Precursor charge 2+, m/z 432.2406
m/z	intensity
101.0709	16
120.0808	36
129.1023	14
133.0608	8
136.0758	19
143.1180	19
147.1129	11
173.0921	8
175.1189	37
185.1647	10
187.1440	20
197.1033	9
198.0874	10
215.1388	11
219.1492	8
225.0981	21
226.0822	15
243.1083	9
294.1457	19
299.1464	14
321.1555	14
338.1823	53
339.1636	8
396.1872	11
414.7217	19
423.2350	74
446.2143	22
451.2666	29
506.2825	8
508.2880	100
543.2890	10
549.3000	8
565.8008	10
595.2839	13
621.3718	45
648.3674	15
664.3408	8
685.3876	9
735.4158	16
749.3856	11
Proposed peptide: QNLGIYR
Chance of being right: 0.99
Mods: none
Formula: C38H62N12O11
Error: +0.6 ppm
Explained intensity: 59%
Backbone bonds with an ion: 6 of 6
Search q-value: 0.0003
Stretches of unproven order: none
Peak identities: 101.0709 [a1], 136.0758 [immonium Y], 175.1189 [y1], 225.0981 [b2-H2O], 226.0822 [b2-NH3], 243.1083 [b2], 321.1555 [y2-NH3], 338.1823 [y2], 339.1636 [b3-NH3], 396.1872 [b4-NH3], 423.2350 [precursor-H2O++], 451.2666 [y3], 508.2880 [y4], 621.3718 [y5], 735.4158 [y6]

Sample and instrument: The peptides result from digestion with trypsin. Fragmentation was carried out by HCD, with Orbitrap Exploris 480 as the instrument.